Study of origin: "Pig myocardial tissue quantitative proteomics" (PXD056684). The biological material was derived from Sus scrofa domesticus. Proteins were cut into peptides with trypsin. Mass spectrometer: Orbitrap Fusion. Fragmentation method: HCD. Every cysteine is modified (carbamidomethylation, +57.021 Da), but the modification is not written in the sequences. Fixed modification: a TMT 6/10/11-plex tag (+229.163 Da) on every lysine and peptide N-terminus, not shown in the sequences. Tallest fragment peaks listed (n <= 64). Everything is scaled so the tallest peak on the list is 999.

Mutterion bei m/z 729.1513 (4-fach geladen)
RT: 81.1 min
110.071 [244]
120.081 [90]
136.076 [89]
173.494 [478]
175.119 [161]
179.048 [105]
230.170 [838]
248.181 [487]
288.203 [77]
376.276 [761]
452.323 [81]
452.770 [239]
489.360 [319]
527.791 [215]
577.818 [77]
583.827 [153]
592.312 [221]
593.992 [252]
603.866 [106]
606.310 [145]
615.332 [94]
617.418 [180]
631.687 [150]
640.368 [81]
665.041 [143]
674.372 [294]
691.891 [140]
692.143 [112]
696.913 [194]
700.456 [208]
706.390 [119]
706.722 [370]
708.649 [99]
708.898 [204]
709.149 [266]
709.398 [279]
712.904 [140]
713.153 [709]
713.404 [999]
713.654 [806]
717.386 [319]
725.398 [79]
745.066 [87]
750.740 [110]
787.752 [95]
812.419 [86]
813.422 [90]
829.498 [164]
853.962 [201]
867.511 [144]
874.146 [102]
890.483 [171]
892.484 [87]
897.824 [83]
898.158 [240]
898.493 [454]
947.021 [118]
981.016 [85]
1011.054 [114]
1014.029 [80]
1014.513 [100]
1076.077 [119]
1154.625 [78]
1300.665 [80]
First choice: AMKDEEKMEIQEM(+15.99)QLK
Certainty: uncertain, 50%
Not ruled out: AMKDEEKMELQEM(+15.99)QLK - uncertain, 50%
Leucine and isoleucine cannot be told apart here.
Precursor neutral mass: 2912.576 Da
Annotation, assuming the first: 230.170 [whole tag], 376.276 [y1], 452.770 [b4++], 489.360 [y2], 593.992 [b9+++], 617.418 [y3], 631.687 [b10+++], 674.372 [b11+++], 700.456 [y4-CH4SO], 713.153 [precursor-CH4SO++++], 713.404 [precursor-CH4SO++++ 13C], 713.654 [precursor-CH4SO++++ 13C2], 717.386 [b12+++], 829.498 [y5-CH4SO], 890.483 [b9++], 947.021 [b10++], 1011.054 [b11++]